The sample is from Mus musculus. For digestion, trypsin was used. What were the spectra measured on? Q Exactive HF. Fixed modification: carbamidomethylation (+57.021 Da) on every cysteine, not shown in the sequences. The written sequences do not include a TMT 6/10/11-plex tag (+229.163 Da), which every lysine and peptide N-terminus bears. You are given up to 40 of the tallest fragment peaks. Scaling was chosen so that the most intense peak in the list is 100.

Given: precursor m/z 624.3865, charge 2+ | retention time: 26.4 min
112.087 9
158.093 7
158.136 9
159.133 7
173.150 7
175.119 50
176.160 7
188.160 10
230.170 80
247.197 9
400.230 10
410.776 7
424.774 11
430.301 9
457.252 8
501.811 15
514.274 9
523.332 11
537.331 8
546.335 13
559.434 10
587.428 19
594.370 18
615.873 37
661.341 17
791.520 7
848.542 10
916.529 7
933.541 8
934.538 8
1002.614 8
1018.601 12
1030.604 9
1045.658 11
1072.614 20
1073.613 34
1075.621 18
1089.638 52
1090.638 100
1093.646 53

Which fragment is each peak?
175.119 -> y1+; 400.230 -> y4+; 457.252 -> y5+; 514.274 -> y6+; 661.341 -> y7+; 587.428 -> b1+; 791.520 -> b3+; 848.542 -> b4+; 424.774 -> b4++; 1002.614 -> b6+; 501.811 -> b6++; 537.331 -> b7++; 158.093 -> y1-NH3+; 559.434 -> a1+; 615.873 -> prec-NH3++; 112.087 -> Imm-R-NH3; 230.170 -> cleaved tag

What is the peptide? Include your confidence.
  KFGGPGAR (99%)